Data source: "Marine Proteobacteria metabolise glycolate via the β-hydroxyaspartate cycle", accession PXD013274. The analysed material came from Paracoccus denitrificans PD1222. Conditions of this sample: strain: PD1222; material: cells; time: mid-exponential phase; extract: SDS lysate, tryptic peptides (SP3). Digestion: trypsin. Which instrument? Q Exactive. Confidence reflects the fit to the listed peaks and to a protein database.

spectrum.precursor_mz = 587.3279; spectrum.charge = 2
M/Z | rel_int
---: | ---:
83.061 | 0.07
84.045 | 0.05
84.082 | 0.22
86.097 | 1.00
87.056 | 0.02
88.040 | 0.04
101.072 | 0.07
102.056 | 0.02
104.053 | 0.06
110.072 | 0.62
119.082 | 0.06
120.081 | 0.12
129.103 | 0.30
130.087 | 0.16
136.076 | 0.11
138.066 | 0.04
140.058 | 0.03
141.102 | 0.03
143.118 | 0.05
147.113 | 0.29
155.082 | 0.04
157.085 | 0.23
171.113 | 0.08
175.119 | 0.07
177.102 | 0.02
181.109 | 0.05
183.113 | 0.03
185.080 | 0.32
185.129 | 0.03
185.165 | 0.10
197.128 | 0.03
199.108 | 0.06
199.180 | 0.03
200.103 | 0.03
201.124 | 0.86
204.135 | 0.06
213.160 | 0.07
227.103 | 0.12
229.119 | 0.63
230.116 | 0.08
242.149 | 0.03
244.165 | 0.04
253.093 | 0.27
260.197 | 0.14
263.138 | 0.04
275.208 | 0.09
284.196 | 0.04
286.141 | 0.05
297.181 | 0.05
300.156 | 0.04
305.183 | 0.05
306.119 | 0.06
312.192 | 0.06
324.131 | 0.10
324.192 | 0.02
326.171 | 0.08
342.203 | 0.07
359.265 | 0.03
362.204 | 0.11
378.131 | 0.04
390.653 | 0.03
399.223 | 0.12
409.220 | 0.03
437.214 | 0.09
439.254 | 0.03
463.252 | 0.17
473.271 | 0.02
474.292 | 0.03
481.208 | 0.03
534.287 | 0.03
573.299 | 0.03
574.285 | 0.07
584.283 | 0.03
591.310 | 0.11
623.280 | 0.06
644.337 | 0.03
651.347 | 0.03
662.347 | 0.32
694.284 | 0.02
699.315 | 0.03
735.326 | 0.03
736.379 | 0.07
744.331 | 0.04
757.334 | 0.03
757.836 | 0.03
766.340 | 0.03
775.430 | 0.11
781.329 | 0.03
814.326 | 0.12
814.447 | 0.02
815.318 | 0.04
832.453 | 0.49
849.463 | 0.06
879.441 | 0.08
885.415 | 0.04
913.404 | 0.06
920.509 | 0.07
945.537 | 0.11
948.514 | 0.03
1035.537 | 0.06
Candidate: DLLGLAQTGTGK, 0.65; else DILGLAQTGTGK, 0.35
Neutral mass: 1172.641 Da
Ion assignments, assuming the first: {"imm Q-NH3": 84.045, "imm K-NH3": 84.082, "imm L/I": 86.097, "a1": 88.040, "imm Q": 101.072, "y1-H2O": 129.103, "y1-NH3": 130.087, "internal LG-CO": 143.118, "y1": 147.113, "internal LG": 171.113, "internal LA": 185.129, "internal AQ": 200.103, "a2": 201.124, "y2": 204.135, "b2": 229.119, "internal GLA": 242.149, "internal LLG": 284.196, "y3": 305.183, "b3-H2O": 324.192, "b3": 342.203, "y4": 362.204, "b4": 399.223, "y5": 463.252, "y10²⁺": 473.271, "y6-H2O": 573.299, "y6-NH3": 574.285, "y6": 591.310, "y7-H2O": 644.337, "y7": 662.347, "y8": 775.430, "y9-H2O": 814.447, "y9": 832.453, "y10": 945.537}